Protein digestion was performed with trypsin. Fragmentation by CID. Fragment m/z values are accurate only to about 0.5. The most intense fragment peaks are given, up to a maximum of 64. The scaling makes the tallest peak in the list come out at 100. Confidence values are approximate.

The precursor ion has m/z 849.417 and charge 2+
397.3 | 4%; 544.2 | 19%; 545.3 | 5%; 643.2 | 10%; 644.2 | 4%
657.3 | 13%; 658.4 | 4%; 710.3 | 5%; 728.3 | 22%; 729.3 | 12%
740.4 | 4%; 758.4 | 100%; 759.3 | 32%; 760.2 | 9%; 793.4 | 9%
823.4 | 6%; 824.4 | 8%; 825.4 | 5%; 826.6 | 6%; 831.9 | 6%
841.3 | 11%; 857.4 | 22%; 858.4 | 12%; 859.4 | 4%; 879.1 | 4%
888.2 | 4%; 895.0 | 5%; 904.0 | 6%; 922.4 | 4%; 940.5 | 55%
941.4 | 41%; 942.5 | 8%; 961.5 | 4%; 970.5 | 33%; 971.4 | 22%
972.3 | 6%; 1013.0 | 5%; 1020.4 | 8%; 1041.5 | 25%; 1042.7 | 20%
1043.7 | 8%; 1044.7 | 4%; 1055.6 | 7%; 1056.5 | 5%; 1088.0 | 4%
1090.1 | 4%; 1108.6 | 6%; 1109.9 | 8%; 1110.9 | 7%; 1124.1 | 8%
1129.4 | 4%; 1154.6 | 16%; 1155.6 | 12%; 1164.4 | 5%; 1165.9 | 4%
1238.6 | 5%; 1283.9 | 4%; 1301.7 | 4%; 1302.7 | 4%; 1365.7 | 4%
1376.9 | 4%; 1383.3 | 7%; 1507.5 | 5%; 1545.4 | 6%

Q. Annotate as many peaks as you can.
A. 643.2 = y_5; 758.4 = y_6; 857.4 = y_7; 970.5 = y_8; 1041.5 = y_9; 657.3 = b_6; 728.3 = b_7; 841.3 = b_8; 940.5 = b_9; 1055.6 = b_10; 1301.7 = b_12; 740.4 = y_6-H2O; 710.3 = b_7-H2O; 823.4 = b_8-H2O; 824.4 = b_8-NH3; 922.4 = b_9-H2O; 544.2 = b_5 or y_4; 1154.6 = y_10 or b_11; 644.2 = y_5 isotope; 658.4 = b_6 isotope; 729.3 = b_7 isotope; 759.3 = y_6 isotope; 825.4 = b_8-NH3 isotope; 858.4 = y_7 isotope; 941.4 = b_9 isotope; 971.4 = y_8 isotope; 1042.7 = y_9 isotope; 1056.5 = b_10 isotope

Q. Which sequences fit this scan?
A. DLADELALVDVM(+15.99)EDK(+6.02), probability 99%

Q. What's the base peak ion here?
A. The identity of the m/z 758.4 peak is y_6: the last 6 residues (DVMEDK), charge 1+.